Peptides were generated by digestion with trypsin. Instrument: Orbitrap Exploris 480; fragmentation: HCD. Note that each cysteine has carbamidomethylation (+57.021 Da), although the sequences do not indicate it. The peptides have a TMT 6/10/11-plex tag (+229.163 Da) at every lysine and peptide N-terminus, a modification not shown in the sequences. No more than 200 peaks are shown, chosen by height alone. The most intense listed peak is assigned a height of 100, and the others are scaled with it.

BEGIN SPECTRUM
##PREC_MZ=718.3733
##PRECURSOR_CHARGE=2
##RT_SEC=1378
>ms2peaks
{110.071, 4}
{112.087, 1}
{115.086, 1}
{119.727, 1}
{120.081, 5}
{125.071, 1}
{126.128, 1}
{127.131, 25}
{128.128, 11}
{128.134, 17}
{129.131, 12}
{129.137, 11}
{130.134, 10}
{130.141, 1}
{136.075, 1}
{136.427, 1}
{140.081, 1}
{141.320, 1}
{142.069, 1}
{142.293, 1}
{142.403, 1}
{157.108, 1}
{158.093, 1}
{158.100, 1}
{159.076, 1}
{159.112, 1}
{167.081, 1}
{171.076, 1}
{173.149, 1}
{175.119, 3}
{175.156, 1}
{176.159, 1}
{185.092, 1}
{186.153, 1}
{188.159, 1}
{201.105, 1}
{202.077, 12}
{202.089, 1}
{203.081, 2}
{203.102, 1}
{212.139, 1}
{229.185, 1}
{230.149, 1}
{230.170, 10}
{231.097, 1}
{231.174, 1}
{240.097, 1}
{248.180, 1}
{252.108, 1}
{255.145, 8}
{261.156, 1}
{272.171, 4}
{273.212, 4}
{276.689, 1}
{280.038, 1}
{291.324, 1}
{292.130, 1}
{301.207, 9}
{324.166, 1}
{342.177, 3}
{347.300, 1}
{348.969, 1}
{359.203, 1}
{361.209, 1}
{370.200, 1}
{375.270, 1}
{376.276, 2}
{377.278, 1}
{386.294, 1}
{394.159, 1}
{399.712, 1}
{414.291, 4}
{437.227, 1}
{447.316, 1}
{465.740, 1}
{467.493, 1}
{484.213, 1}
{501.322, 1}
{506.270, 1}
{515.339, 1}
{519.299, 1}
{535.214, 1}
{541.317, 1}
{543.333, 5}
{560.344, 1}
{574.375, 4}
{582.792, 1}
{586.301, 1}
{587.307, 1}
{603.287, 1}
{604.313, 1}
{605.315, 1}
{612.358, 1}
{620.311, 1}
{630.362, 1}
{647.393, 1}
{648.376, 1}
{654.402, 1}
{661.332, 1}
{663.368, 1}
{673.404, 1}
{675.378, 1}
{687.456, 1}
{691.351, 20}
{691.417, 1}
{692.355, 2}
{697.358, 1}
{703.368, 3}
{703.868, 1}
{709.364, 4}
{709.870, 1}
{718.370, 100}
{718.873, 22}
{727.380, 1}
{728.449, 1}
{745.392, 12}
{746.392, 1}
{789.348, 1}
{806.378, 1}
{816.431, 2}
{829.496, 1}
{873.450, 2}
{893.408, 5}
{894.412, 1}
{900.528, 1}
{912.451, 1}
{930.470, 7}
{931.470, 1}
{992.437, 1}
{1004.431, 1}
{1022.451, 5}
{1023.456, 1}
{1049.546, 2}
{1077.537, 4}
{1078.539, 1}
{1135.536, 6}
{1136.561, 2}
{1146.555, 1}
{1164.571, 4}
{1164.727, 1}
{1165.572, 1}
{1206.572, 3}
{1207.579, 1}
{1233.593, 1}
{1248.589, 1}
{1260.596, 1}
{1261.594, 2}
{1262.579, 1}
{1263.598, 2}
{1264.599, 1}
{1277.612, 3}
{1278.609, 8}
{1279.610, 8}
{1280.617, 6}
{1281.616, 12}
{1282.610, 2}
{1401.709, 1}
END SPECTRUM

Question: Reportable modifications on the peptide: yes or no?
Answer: Negative.

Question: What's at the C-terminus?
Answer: That is arginine (R).

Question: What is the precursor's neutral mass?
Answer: Mass (neutral) 1434.732 Da, computed as (m/z − 1.00728) × 2.

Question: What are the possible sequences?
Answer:
1. AIESDAGGFSPR: very high, 99%

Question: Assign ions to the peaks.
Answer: 112.087 [imm R-NH3], 120.081 [imm F], 126.128 [reporter ion], 127.131 [reporter ion], 128.128 [reporter ion], 128.134 [reporter ion], 129.131 [reporter ion], 129.137 [reporter ion], 130.134 [reporter ion], 130.141 [reporter ion], 157.108 [y1-H2O], 158.093 [y1-NH3], 167.081 [int(SP-H2O)], 175.119 [y1], 185.092 [int(SP)], 230.170 [intact tag], 231.174 [intact tag isotope], 255.145 [y2-NH3], 272.171 [y2], 273.212 [a1], 292.130 [int(GFS)], 301.207 [b1], 342.177 [y3-NH3], 359.203 [y3], 386.294 [a2], 414.291 [b2], 506.270 [y4], 515.339 [a3], 543.333 [b3], 603.287 [y6-NH3], 612.358 [b4-H2O], 620.311 [y6], 630.362 [b4], 691.351 [y7], 692.355 [y7 isotope], 709.364 [p-H2O++], 709.870 [p-H2O++ isotope], 718.370 [p++], 718.873 [p++ isotope], 727.380 [b5-H2O], 745.392 [b5], 746.392 [b5 isotope], 789.348 [y8-NH3], 806.378 [y8], 816.431 [b6], 873.450 [b7], 893.408 [y9], 894.412 [y9 isotope], 930.470 [b8], 931.470 [b8 isotope], 1022.451 [y10], 1023.456 [y10 isotope], 1049.546 [a9], 1077.537 [b9], 1078.539 [b9 isotope], 1135.536 [y11], 1146.555 [b10-H2O], 1164.571 [b10], 1165.572 [b10 isotope]

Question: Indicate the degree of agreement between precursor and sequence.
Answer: Theoretical m/z 718.3726; mass error +1.0 ppm.